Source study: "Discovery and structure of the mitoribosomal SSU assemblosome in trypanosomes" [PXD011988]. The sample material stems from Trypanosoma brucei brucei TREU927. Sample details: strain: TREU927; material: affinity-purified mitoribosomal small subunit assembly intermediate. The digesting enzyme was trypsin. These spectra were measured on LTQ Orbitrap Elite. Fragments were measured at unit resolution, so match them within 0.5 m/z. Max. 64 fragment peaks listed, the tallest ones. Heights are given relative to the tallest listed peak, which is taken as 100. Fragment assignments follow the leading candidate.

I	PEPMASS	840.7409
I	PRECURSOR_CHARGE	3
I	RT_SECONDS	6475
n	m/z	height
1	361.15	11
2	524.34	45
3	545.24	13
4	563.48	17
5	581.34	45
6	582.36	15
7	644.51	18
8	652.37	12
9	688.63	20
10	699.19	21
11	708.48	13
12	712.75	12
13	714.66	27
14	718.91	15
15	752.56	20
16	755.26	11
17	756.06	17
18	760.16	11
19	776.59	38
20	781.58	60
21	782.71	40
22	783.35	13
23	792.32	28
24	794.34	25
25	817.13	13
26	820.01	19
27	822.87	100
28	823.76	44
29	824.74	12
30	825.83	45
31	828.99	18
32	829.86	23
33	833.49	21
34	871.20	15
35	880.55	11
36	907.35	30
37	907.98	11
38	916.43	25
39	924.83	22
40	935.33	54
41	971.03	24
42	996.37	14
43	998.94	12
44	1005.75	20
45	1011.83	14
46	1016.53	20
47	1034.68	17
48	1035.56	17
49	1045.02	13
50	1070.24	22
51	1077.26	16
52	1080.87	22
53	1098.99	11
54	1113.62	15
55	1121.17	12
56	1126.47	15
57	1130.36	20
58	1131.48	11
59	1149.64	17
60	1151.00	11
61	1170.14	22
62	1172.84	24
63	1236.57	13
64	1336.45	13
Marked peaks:
361.15  y3
524.34  y4
581.34  y5
652.37  y6
781.58  y7
880.55  y8
708.48  b6
1034.68  b9
1149.64  b10
998.94  b18(2+)
1080.87  b19(2+)
1016.53  b9-H2O
1121.17  b20-H2O(2+)
935.33  b8 or b16(2+)
1130.36  b20(2+) or y20-H2O(2+)
582.36  y5 M+1
Best candidate: WGYDSVVQVDYNTLVEAGYVSR 90%
Mods: none
Chemical formula: C114H166N28O37
Calculated mass: 2519.1969 Da
Intensity explained: 27%
Source protein: Rhodanese domain-containing protein (Tb09.160.5050, Q38EP7)
Protein's organism: Trypanosoma brucei